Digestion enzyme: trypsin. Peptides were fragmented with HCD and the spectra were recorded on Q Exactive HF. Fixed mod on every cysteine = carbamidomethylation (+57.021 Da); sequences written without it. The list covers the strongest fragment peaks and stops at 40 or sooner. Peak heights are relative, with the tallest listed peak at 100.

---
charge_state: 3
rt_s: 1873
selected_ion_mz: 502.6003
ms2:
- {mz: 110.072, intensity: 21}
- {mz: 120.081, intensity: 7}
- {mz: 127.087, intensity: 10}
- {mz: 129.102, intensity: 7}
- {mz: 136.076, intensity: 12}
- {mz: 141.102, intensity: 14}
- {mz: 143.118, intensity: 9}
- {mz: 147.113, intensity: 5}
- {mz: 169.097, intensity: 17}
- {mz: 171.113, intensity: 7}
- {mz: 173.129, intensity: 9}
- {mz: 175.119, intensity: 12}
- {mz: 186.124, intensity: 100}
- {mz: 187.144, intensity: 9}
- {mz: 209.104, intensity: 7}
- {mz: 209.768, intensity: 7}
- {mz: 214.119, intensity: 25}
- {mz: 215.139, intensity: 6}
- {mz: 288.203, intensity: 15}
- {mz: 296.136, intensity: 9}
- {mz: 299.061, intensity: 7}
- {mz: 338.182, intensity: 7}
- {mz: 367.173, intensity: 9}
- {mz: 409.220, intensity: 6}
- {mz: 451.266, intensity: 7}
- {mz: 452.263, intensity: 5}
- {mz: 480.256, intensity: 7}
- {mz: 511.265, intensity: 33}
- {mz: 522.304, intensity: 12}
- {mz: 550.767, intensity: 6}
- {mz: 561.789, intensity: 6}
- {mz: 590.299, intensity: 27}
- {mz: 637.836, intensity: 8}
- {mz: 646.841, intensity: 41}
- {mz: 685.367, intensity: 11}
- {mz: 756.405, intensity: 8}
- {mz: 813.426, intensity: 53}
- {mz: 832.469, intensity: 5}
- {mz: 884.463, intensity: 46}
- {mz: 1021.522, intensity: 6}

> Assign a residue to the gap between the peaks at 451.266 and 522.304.
The peaks are 71.038 apart, matching alanine (A) with residue mass 71.037.

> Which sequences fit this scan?
* NVIGTHAGAYAIYR	99%

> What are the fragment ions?
186.12 (a2); 813.43 (y7); 884.46 (y8); 646.84 (y12²⁺); 511.27 (y9²⁺); 590.30 (y11²⁺); 214.12 (b2); 110.07 (H immonium); 175.12 (y1); 136.08 (Y immonium); 522.30 (y4); 685.37 (y5); 296.14 (int. GTH); 143.12 (int. IG-CO); 367.17 (int. GTHA); 756.41 (y6); 637.84 (y12-H2O²⁺); 171.11 (int. IG); 451.27 (y3); 209.10 (int. HA); 338.18 (y2); 409.22 (int. IGTH); 561.79 (y10²⁺); 1021.52 (y9)

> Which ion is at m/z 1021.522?
Peak m/z 1021.522 -> y9: the last 9 residues (HAGAYAIYR), charge 1+.

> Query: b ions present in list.
b2.

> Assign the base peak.
The peak at m/z 186.124 is the ion a2, which here means the first 2 residues (NV), charge 1+, minus CO.

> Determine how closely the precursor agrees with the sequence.
Error +0.3 ppm vs. calculated m/z 502.6002.